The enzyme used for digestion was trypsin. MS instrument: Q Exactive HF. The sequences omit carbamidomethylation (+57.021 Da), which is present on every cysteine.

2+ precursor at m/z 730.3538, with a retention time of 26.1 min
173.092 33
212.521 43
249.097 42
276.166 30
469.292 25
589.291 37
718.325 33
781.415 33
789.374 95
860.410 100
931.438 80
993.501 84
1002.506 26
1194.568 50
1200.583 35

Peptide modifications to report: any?
None to report.

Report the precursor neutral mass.
Evaluating 2 × (m/z − 1.00728) gives 1458.693 Da.

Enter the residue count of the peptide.
Its length is 15 residues.

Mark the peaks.
276.17: y2, 589.29: y5, 718.33: y6, 789.37: y7, 860.41: y8, 931.44: y9, 1200.58: y12, 173.09: b2

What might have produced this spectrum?
  TASPTAAAAESPETR	very high, 99%

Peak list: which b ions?
b2.